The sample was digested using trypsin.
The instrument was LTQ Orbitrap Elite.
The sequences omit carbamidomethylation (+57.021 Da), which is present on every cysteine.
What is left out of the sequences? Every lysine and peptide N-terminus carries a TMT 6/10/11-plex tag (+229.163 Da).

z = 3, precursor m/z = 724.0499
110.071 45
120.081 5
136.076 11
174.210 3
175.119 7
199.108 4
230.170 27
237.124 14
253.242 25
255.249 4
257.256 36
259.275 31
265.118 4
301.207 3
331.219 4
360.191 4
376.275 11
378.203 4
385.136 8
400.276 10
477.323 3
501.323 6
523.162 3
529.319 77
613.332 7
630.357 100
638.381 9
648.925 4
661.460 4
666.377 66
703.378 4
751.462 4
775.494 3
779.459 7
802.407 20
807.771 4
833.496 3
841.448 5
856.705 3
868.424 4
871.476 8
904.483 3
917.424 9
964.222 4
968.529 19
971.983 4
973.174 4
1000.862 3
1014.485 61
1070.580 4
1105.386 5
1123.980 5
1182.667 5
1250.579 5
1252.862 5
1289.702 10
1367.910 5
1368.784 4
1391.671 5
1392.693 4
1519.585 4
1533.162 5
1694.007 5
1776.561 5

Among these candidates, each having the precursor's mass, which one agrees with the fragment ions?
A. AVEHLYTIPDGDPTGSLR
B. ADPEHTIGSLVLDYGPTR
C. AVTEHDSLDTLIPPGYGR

Best fit: A

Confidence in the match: 99%
What each peak is:
- y6, 630.357
- b3, 529.319
- b4, 666.377
- y10, 1014.485
- Imm-H, 110.071
- tag ion, 230.170
- y8, 802.407
- internal YT-28, 237.124
- Imm-Y, 136.076
- b2, 400.276
- y9, 917.424
- a4, 638.381
- internal PDGD, 385.136
- y1, 175.119
- y6-17, 613.332
- b5, 779.459
- a3, 501.323
- y13, 1391.671
- internal YT, 265.118
- internal PT, 199.108
- internal LYT, 378.203
- a5, 751.462
- internal LYT-18, 360.191
- b1, 301.207